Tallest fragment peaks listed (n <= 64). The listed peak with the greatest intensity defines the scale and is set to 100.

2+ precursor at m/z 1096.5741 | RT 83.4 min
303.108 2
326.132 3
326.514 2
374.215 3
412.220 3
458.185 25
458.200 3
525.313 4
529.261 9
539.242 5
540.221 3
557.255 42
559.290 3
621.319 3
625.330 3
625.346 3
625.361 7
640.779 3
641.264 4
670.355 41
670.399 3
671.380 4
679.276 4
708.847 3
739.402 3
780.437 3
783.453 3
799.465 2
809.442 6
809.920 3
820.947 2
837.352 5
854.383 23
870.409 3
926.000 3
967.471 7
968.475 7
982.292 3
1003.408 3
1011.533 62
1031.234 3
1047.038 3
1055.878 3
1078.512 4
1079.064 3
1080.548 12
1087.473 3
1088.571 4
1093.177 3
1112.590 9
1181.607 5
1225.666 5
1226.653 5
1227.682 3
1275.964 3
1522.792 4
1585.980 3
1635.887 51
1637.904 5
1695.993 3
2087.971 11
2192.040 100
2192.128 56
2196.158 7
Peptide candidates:
- NVEDVPAEIITPMIPAQGAAR, probability 0.90
PTMs: none
Formula: C95H158N26O31S
Calculated mass: 2191.1307 Da
Share of listed intensity explained: 62%
Cleavages seen: 9 of 20
Neutral mass: 2191.134 Da
Order not shown by the fragments: N1-D4, P6-E8, P12-M13, P15-Q17, G18-R21
Labelled peaks:
mz,ion
374.215,y4
670.355,y7
783.453,y8
1011.533,y10
1112.590,y11
1225.666,y12
1635.887,y16
458.185,b4
557.255,b5
854.383,b8
967.471,b9
1080.548,b10
1181.607,b11
1522.792,b14
809.442,y16-H2O^2
809.920,y16-NH3^2
326.132,b3-NH3
539.242,b5-H2O
540.221,b5-NH3
837.352,b8-NH3
529.261,a5
2192.128,p
968.475,b9+i

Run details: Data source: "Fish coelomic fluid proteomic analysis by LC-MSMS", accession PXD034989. The peptides result from digestion with trypsin. Measured on timsTOF Pro.